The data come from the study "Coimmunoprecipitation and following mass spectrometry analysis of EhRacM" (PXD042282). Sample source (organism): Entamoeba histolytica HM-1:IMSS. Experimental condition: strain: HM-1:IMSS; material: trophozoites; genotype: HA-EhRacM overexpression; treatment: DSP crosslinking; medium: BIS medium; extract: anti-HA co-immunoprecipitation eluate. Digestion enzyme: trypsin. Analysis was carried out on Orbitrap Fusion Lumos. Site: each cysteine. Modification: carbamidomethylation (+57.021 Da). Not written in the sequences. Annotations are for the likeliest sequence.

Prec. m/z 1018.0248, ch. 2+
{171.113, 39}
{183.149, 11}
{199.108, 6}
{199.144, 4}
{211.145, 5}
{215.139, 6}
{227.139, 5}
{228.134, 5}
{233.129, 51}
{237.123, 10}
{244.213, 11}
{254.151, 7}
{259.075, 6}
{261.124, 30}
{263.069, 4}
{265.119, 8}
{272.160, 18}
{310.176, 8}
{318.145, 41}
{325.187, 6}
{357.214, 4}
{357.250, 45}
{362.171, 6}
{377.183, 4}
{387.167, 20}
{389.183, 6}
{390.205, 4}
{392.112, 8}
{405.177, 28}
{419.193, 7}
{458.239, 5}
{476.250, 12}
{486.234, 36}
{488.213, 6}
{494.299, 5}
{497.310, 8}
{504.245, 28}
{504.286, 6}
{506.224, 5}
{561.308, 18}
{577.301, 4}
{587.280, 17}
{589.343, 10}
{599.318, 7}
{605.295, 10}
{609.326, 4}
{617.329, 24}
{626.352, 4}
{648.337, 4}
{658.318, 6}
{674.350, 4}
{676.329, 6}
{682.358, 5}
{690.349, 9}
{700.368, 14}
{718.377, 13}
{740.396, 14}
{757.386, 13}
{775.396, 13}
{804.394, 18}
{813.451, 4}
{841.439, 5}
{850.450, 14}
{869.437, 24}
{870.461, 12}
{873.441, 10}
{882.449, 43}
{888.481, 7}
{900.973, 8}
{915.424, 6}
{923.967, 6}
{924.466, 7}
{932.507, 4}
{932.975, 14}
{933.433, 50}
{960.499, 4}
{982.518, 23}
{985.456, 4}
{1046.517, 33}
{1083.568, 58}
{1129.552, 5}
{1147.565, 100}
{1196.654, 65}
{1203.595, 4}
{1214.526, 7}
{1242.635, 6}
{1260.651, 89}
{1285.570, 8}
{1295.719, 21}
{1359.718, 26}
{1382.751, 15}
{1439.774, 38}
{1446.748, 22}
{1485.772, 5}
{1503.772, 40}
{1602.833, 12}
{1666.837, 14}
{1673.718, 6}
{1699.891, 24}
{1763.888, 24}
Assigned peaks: 171.113 [b2]; 183.149 [internal PI-CO]; 199.108 [internal TP]; 211.145 [internal PI]; 215.139 [internal IT]; 233.129 [internal PY-CO]; 254.151 [b3-H2O]; 261.124 [internal PY]; 272.160 [b3]; 318.145 [internal PYG]; 357.214 [internal GSVI]; 357.250 [y3]; 362.171 [internal TPY]; 405.177 [internal PYGS]; 419.193 [internal TPYG]; 497.310 [y5-CH4SO]; 504.245 [internal PYGSV]; 504.286 [y4]; 561.308 [y5]; 617.329 [internal PYGSVI]; 626.352 [y6-CH4SO]; 648.337 [a7]; 658.318 [b7-H2O]; 676.329 [b7]; 690.349 [y6]; 740.396 [y7-CH4SO]; 757.386 [b8-H2O]; 775.396 [b8]; 804.394 [y7]; 850.450 [y16-CH4SO²⁺]; 869.437 [y8-CH4SO]; 873.441 [y16-H2O²⁺]; 882.449 [y16²⁺]; 888.481 [b9]; 900.973 [y17-CH4SO²⁺]; 915.424 [y8-H2O]; 923.967 [y17-H2O²⁺]; 924.466 [y17-NH3²⁺]; 932.975 [y17²⁺]; 933.433 [y8]; 982.518 [y9-CH4SO]; 1046.517 [y9]; 1083.568 [y10-CH4SO]; 1129.552 [y10-H2O]; 1147.565 [y10]; 1196.654 [y11-CH4SO]; 1242.635 [y11-H2O]; 1260.651 [y11]; 1295.719 [y12-CH4SO]; 1359.718 [y12]; 1382.751 [y13-CH4SO]; 1439.774 [y14-CH4SO]; 1446.748 [y13]; 1485.772 [y14-H2O]; 1503.772 [y14]; 1602.833 [y15-CH4SO]; 1666.837 [y15]; 1699.891 [y16-CH4SO]; 1763.888 [y16]
Candidate: GITPYGSVITIENEGM[Oxidation]PIK
Match probability: 0.99
Next best: none close
Mods: oxidation on M16
Formula: C90H147N21O30S
Monoisotopic mass: 2034.0343 Da
Precursor mass error: +0.3 ppm
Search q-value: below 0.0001
Precursor neutral mass: 2034.035 Da
Stretches of unproven order: G1-I2, P17-K19
Likely also present: TYVDCLANDDNFGEIYK [z=2] - 265.119 [b2]; 310.176 [y2]; 609.326 [y5]; 985.456 [y8]; 1214.526 [y10]; 1285.570 [y11]; 1673.718 [y14]